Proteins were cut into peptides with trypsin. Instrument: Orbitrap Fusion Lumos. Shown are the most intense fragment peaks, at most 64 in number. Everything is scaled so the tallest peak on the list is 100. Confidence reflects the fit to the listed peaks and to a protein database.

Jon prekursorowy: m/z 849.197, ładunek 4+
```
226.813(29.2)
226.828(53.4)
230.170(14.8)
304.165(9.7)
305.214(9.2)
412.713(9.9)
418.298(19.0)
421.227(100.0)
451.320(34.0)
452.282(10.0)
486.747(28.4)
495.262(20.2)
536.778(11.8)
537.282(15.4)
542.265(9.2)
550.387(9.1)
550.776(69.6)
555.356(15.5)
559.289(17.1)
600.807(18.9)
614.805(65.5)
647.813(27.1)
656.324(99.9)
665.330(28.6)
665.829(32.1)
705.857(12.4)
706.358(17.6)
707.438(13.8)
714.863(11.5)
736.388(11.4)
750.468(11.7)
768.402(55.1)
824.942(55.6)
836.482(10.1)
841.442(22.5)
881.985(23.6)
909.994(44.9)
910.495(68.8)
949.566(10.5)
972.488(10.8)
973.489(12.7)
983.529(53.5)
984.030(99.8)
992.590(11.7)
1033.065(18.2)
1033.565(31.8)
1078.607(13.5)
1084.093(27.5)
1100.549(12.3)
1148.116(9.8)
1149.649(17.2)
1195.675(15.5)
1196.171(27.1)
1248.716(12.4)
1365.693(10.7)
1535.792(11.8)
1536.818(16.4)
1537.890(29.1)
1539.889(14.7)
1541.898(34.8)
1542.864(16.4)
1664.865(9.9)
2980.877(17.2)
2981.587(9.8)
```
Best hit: [TMTpro]-IHNGDMQQTVFGILGINEEEQREK[TMTpro]
Confidence: 99%
Chemical formula: C134[13C]14H239N37[15N]4O47S
Explained intensity: 65%
Bonds covered: 13 of 23
Neutral mass: 3392.759 Da
Order not shown by the fragments: N3-D5, G12-I13, G15-I16, N17-E23
Labelled peaks: b(5)++ (421.227); b(9)-H2O++ (656.324); y(14)++ M+1 (984.030); b(7)++ (550.776); y(13)++ M+1 (910.495); b(8)++ (614.805); y(11)++ (824.942); y(10)++ (768.402); y(14)++ (983.529); y(13)++ (909.994); y(1)+ (451.320); b(9)++ M+1 (665.829); y(15)++ M+1 (1033.565); b(9)++ (665.330); b(6)++ (486.747); b(5)+ (841.442); b(1)+ (418.298); y(15)++ (1033.065); b(10)-H2O++ M+1 (706.358); b(2)+ (555.356); b(6)+ M+1 (973.489); b(10)-H2O++ (705.857); b(7)+ (1100.549); y(10)+ (1535.792); b(10)++ (714.863); b(6)+ (972.488); y(8)+ (1365.693); b(5)-NH3++ (412.713); VFG internal (304.165); cleaved tag (305.214); b(7)-NH3++ (542.265)